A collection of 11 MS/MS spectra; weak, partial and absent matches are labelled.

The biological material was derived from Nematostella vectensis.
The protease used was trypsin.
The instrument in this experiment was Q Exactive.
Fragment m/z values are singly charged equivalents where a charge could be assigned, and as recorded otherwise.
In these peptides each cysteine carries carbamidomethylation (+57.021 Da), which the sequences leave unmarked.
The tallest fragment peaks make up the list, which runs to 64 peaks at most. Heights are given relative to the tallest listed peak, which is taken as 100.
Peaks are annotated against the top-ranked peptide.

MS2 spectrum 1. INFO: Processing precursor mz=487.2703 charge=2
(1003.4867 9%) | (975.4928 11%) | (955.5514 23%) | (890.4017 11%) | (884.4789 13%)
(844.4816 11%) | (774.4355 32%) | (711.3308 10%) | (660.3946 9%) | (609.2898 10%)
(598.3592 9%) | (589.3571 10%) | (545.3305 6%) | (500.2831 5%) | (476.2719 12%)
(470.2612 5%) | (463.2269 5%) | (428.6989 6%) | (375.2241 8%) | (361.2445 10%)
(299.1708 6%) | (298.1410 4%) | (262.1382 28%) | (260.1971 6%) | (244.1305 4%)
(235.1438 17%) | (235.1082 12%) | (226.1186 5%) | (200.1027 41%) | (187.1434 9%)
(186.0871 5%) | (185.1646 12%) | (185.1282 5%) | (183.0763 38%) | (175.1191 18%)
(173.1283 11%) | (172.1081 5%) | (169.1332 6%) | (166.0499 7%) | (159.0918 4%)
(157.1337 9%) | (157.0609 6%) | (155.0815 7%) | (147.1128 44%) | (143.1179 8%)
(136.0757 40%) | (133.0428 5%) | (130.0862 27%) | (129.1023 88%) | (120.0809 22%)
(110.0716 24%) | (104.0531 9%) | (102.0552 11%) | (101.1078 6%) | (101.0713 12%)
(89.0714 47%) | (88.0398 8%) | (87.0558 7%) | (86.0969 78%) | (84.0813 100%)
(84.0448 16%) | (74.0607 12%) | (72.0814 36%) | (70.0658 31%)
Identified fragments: 74.06 [imm(T)]; 84.04 [imm(Q-17)]; 84.08 [imm(K-17)]; 86.10 [imm(L/I)]; 87.06 [imm(N)]; 88.04 [imm(D)]; 101.07 [imm(Q)]; 101.11 [imm(K)]; 129.10 [y1-18]; 130.09 [y1-17]; 147.11 [y1]; 172.11 [a2]; 183.08 [b2-17]; 200.10 [b2]; 260.20 [y2]; 299.17 [internal-NAI]; 361.24 [y3]; 476.27 [y4]; 589.36 [y5]; 660.39 [y6]; 774.44 [y7]; 884.48 [y8-18]
Potential peptides:
#1 AQNAIDTLK (confidence 0.99)

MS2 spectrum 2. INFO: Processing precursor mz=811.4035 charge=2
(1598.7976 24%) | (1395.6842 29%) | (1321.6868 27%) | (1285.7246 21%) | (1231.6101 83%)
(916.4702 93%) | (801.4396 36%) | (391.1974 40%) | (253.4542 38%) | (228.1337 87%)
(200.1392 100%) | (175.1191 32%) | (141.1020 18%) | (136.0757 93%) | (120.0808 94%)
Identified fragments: 136.08 [imm(Y)]; 175.12 [y1]; 200.14 [a2]; 228.13 [b2]; 391.20 [b3]; 801.44 [y7]; 916.47 [y8]; 1231.61 [y11]
Potential peptides:
#1 NLYSDIDAAWNALR (confidence 0.90)

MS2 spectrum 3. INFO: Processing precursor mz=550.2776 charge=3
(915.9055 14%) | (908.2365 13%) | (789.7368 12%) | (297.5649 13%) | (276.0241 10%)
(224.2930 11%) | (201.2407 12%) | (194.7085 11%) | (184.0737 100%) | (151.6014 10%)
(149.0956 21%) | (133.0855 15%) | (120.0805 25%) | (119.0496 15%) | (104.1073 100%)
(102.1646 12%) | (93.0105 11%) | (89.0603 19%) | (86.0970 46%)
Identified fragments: 86.10 [imm(L/I)]; 120.08 [imm(F)]; 184.07 [b4^2]
Potential peptides:
#1 HGGDIRLQFAEYSR (confidence 0.60)
#2 another sequence or form (confidence 0.40)

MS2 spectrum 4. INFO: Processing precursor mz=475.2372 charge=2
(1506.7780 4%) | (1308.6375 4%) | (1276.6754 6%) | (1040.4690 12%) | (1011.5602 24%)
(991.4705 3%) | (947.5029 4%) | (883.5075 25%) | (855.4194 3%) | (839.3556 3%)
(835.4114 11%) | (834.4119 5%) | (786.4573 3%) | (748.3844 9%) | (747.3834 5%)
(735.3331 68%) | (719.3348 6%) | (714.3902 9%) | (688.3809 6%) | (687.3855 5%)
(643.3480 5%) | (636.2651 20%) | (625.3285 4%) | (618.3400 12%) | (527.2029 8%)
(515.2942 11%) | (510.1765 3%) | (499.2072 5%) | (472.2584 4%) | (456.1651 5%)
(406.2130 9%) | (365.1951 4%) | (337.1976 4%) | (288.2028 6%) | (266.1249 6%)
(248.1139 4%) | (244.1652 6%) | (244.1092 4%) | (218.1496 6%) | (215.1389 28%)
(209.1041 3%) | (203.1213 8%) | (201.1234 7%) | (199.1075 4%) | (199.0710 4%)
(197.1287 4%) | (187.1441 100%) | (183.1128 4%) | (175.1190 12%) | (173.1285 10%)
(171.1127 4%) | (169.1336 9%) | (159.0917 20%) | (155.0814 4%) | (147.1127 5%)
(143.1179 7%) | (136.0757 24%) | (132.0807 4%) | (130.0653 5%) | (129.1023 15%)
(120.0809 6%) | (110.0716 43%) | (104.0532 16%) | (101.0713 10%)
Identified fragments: 104.05 [imm(M)]; 129.10 [y1-18]; 147.11 [y1]; 187.14 [a2]; 197.13 [b2-18]; 201.12 [y2-17]; 215.14 [b2]; 218.15 [y2]; 406.21 [y4]; 636.27 [y6]; 735.33 [y7]
Potential peptides:
#1 TLVDDGMAK (confidence 0.99)

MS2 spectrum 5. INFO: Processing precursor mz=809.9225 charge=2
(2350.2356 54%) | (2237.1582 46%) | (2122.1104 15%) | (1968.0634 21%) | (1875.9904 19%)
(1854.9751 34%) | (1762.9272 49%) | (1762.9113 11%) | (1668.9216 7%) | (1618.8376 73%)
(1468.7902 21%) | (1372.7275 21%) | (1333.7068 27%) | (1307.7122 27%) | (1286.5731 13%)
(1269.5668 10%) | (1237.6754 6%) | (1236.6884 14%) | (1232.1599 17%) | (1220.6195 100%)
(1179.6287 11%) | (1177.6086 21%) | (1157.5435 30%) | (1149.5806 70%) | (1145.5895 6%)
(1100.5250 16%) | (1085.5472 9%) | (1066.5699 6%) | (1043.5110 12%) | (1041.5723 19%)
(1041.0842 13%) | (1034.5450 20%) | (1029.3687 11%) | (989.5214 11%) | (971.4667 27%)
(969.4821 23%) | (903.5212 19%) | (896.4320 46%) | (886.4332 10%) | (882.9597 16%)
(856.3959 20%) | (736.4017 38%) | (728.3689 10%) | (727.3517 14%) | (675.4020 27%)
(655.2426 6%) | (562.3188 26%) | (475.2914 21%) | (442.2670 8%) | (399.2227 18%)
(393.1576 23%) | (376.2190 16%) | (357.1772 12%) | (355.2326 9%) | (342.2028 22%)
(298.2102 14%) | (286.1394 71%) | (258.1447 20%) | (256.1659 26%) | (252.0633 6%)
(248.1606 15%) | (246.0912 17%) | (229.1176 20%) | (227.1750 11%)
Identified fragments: 258.14 [a3]; 286.14 [b3]; 298.21 [internal-LLA]; 342.20 [internal-DII]; 355.23 [internal-GLLA]; 399.22 [b4]; 475.29 [y5]; 562.32 [y6]; 675.40 [y7]; 903.52 [y9]; 1034.55 [y10]; 1149.58 [y11]; 1220.62 [y12]; 1333.71 [y13]; 1618.84 [precursor]
Potential peptides:
#1 DGLLADMDIISGTLGK (confidence 0.99)

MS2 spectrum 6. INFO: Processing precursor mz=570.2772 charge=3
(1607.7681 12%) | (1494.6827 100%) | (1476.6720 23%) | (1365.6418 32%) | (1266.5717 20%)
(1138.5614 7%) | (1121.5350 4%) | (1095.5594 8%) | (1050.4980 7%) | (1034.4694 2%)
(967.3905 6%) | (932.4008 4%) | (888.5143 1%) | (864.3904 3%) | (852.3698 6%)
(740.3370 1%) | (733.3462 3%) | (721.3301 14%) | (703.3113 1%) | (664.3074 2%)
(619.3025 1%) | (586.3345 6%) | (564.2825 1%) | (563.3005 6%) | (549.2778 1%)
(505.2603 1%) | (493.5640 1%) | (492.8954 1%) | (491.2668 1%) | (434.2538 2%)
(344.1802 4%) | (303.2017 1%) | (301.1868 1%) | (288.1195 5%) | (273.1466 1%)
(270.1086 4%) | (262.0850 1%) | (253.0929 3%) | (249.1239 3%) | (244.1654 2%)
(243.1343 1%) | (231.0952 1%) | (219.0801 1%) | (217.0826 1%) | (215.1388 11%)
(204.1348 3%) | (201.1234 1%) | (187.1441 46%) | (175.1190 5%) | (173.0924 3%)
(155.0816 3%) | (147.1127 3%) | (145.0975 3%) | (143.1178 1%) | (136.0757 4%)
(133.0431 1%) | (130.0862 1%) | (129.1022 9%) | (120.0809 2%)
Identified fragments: 175.12 [y1]; 187.14 [a2]; 201.12 [internal-VT]; 215.14 [b2]; 217.08 [internal-TD]; 243.13 [internal-LE]; 273.15 [y4-18^2]; 344.18 [b3]; 434.25 [y3]; 563.30 [y4]; 1050.50 [y8]; 1266.57 [y10]; 1365.64 [y11]; 1476.67 [y12-18]; 1494.68 [y12]; 1607.77 [y13]
Potential peptides:
#1 TLEVTDRESDEKMR (confidence 0.99)

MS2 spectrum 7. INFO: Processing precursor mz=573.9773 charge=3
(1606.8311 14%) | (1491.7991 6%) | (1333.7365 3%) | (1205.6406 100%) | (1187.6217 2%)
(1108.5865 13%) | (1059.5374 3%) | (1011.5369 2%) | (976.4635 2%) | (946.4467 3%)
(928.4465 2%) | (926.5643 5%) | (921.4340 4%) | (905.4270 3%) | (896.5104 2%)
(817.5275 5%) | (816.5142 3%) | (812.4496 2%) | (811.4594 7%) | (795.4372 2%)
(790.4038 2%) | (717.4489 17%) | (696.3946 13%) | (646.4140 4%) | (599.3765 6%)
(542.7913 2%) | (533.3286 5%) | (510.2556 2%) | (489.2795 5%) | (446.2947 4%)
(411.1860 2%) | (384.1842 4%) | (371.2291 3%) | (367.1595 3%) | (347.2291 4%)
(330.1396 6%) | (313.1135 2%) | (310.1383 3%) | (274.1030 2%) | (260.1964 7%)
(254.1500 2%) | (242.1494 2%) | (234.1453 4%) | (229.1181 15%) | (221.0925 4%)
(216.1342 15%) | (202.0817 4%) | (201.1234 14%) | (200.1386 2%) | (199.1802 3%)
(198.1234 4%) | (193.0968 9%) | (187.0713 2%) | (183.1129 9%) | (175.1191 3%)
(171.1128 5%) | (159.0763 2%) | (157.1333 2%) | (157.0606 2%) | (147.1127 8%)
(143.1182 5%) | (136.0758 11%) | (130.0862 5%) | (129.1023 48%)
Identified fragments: 129.10 [y1-18]; 130.09 [y1-17]; 136.08 [imm(Y)]; 147.11 [y1]; 159.08 [internal-AS]; 187.07 [internal-DA]; 198.12 [internal-SK-18]; 201.12 [a2]; 216.13 [internal-SK]; 229.12 [b2]; 260.20 [y2]; 274.10 [internal-DAS]; 310.14 [internal-PPD]; 411.19 [internal-PPDT]; 446.29 [y4]; 510.26 [internal-PPDTV]; 533.33 [y5]; 696.39 [y6]; 896.51 [y8]; 1011.54 [y9]; 1108.59 [y10]; 1187.62 [y11-18]; 1205.64 [y11]; 1333.74 [y12]; 1491.80 [y14]; 1606.83 [y15]
Potential peptides:
#1 IDASKPPDTVYSSVLK (confidence 0.99)

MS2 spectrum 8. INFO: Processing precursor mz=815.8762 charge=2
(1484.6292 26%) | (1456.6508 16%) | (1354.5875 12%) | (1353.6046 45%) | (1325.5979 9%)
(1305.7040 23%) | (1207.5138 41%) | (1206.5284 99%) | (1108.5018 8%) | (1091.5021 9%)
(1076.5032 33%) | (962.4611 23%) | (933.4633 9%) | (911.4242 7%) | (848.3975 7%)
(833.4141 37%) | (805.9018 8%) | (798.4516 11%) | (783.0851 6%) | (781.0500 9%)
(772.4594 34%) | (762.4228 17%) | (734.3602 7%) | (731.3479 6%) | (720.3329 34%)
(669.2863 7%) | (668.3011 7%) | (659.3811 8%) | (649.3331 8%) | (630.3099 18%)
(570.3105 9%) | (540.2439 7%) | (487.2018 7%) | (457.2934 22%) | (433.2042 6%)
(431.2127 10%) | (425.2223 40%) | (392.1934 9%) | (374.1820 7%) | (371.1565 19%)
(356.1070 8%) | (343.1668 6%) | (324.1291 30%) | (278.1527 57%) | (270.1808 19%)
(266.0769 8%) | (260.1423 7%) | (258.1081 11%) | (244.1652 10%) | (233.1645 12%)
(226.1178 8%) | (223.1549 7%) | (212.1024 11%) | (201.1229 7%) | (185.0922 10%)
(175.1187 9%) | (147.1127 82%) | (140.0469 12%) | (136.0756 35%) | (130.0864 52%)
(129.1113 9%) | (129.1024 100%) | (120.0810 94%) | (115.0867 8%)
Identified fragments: 120.08 [imm(F)]; 129.10 [y1-18]; 130.09 [y1-17]; 136.08 [imm(Y)]; 147.11 [y1]; 260.14 [y2-18]; 278.15 [y2]; 343.17 [b3]; 425.22 [y3]; 487.20 [internal-IEED]; 540.24 [y4]; 668.30 [b11-18^2]; 669.29 [y5]; 720.33 [b6]; 833.41 [b7]; 911.42 [y7]; 962.46 [b8]; 1091.50 [b9]; 1206.53 [b10]; 1325.60 [a11]; 1353.60 [b11]; 1456.65 [a12]; 1484.63 [b12]
Potential peptides:
#1 GERDYVIEEDFMK (confidence 0.99)

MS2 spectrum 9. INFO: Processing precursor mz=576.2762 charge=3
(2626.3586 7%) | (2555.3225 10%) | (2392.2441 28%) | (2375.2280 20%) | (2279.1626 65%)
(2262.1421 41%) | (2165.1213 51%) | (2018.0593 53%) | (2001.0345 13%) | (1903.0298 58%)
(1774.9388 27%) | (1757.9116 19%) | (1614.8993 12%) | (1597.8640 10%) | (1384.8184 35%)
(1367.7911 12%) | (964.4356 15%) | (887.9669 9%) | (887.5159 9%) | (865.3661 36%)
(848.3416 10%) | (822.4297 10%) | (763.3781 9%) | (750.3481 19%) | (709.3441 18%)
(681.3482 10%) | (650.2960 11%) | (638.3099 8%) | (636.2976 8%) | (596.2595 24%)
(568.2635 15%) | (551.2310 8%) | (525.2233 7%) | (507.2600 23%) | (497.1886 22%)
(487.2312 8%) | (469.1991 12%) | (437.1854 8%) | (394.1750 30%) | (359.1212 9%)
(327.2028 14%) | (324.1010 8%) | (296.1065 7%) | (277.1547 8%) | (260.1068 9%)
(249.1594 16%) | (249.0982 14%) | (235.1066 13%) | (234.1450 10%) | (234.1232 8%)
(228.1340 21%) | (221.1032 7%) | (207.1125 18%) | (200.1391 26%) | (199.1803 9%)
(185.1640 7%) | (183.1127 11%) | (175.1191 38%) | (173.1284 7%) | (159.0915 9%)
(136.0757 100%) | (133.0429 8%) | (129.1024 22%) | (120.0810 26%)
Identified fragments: 129.10 [y1-18]; 133.04 [imm(C(cam))]; 136.08 [imm(Y)]; 200.14 [a2]; 228.13 [b2]; 234.15 [y2]; 327.20 [b3]; 359.12 [internal-DNE]; 394.18 [y3]; 437.19 [internal-CYL]; 487.23 [b4]; 507.26 [y4]; 636.30 [y5]; 650.30 [b5]; 750.35 [y6]; 763.38 [b6]; 848.34 [y7-17]; 865.37 [y7]; 964.44 [y8]
Potential peptides:
#1 NLVCYLVDNELCSK (confidence 0.99)

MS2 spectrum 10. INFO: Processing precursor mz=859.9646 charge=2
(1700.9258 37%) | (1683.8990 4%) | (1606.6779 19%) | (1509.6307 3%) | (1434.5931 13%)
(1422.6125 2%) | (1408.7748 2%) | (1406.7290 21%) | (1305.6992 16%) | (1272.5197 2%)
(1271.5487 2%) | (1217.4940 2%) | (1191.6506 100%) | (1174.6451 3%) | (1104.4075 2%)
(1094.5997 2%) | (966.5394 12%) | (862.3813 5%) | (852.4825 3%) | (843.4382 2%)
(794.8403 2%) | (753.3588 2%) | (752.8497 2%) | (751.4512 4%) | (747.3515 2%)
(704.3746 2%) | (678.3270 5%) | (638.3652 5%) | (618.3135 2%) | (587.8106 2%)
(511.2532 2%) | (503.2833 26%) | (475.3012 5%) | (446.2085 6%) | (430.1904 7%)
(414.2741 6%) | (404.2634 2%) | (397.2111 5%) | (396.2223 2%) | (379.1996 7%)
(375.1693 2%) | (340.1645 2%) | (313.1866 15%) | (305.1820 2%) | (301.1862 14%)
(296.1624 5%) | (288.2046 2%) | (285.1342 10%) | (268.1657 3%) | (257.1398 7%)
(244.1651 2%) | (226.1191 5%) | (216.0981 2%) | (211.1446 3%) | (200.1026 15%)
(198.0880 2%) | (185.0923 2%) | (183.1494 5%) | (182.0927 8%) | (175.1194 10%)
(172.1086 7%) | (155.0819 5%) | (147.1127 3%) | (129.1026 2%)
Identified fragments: 172.11 [a2]; 175.12 [y1]; 182.09 [b2-18]; 198.09 [internal-TN-18]; 200.10 [b2]; 216.10 [internal-TN]; 226.12 [internal-PQ]; 296.16 [b3-17]; 301.19 [internal-ATK]; 313.19 [b3]; 340.16 [internal-NPQ]; 396.22 [b4-18]; 397.21 [b4-17]; 404.26 [y3]; 475.30 [y4]; 511.25 [b5-17]; 587.81 [y10-17^2]; 638.37 [y5]; 751.45 [y6]; 852.48 [y7]; 966.54 [y8]; 1094.60 [y9]; 1191.65 [y10]; 1305.70 [y11]; 1406.73 [y12]
Potential peptides:
#1 QAITNPQNTLYATKR (confidence 0.99)

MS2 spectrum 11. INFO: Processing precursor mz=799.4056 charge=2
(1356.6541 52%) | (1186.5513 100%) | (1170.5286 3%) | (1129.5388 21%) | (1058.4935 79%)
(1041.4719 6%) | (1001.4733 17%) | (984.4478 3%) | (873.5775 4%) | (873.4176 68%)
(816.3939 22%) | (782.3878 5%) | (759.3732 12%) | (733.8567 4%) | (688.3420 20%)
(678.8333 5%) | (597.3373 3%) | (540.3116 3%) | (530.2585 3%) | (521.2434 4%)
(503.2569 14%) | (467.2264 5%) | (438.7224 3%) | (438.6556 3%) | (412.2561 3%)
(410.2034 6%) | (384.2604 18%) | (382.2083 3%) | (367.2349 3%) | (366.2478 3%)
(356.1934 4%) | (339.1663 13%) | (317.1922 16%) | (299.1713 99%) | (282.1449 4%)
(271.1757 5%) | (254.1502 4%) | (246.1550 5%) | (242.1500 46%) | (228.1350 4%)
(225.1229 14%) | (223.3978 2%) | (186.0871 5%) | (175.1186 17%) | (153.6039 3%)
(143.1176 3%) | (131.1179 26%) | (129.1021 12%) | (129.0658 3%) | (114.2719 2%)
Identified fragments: 129.07 [internal-GA]; 175.12 [y1]; 186.09 [internal-QG]; 225.12 [b2-17]; 228.14 [internal-GIG]; 242.15 [b2]; 246.16 [y2]; 271.18 [a3]; 282.14 [b3-17]; 299.17 [b3]; 317.19 [y3]; 356.19 [internal-QGIG]; 384.26 [a4]; 412.26 [b4]; 503.26 [y5]; 521.24 [y12-17^2]; 540.31 [b6]; 597.34 [b7]; 678.83 [y16^2]; 688.34 [y7]; 733.86 [y17-18^2]; 759.37 [y8]; 816.39 [y9]; 873.42 [y10]; 984.45 [y11-17]; 1001.47 [y11]; 1041.47 [y12-17]; 1058.49 [y12]; 1129.54 [y13]; 1186.55 [y14]; 1356.65 [y16]
Potential peptides:
#1 LQGIGAGQGGAGQGEAAR (confidence 0.99)